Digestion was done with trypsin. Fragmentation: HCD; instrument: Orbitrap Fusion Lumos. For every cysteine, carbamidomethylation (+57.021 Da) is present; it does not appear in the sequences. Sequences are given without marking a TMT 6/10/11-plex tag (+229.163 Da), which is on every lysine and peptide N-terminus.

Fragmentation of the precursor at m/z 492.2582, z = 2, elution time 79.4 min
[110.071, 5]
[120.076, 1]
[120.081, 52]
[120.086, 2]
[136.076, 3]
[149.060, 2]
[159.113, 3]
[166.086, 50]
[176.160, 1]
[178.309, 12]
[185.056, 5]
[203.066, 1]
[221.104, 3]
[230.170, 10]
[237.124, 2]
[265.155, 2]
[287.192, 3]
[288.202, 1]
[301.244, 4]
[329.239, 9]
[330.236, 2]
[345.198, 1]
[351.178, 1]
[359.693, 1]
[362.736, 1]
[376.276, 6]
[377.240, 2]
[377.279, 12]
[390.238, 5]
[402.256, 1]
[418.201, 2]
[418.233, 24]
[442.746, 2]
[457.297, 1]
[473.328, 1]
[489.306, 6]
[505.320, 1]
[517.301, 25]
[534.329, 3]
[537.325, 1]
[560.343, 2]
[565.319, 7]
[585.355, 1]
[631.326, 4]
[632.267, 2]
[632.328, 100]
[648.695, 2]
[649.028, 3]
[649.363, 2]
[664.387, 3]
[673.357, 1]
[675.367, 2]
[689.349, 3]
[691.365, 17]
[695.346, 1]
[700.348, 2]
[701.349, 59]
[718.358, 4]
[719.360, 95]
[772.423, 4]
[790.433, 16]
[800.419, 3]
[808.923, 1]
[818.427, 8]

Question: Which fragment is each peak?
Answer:
y1: 166.09
y2: 265.16
b1: 287.19
b2: 418.23
b3: 517.30
b4: 632.33
b5: 719.36
b6: 818.43
b5-H2O: 701.35
b6-H2O: 800.42
a2: 390.24
a3: 489.31
a5: 691.37
a6: 790.43
internal DS-H2O: 185.06
internal DS: 203.07
imm(F): 120.08
cleaved tag: 230.17

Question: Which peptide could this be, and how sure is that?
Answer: GMVDSVF, almost certain, 98%

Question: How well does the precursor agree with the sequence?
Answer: The error is +2.2 ppm, given a calculated m/z of 492.2571.

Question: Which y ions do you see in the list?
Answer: y1 and y2.

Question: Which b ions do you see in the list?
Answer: b1, b2, b3, b4, b5 and b6.

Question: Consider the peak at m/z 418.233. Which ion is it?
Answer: Peak m/z 418.233 -> b2: the first 2 residues (GM), charge 1+.